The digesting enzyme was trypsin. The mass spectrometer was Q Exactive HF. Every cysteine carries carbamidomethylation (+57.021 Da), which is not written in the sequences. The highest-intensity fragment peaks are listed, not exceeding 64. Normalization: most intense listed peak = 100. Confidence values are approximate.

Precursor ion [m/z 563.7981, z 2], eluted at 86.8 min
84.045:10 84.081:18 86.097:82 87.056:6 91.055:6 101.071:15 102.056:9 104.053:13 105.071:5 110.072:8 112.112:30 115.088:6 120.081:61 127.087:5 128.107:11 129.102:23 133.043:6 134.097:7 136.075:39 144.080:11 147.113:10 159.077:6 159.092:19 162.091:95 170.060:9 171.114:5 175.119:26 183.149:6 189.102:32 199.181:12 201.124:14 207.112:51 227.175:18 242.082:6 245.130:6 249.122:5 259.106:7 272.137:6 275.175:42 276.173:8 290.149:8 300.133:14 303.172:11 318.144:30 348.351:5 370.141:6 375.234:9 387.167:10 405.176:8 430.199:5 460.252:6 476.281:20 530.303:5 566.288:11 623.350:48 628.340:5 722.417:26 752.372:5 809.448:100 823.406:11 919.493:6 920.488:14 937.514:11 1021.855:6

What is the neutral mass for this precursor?
Taking the proton mass 1.00728 off the m/z and then multiplying by 2 gives 1125.582 Da.

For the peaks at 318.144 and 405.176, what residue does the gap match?
The gap comes to 87.032. The residue that fits is serine (S), residue mass 87.032.

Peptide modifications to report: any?
Yes, report acetylation on the N-terminus.

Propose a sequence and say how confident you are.
1) [+42.0106]-FQSVFTVTR (0.85)

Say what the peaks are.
{"immonium Q-NH3": 84.045, "immonium Q": 101.071, "immonium F": 120.081, "a1+": 162.091, "y1+": 175.119, "int. TV": 201.124, "int. FT": 249.122, "a2+": 290.149, "b2-H2O+": 300.133, "y5-H2O++": 303.172, "b2+": 318.144, "y3+": 375.234, "b3-H2O+": 387.167, "b3+": 405.176, "y8-H2O++": 460.252, "y4+": 476.281, "y5+": 623.350, "y6+": 722.417, "y7+": 809.448, "y8-H2O+": 919.493, "y8-NH3+": 920.488, "y8+": 937.514}

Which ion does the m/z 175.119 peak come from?
At m/z 175.119 the ion is y1+, which denotes the last residue (R), charge 1+.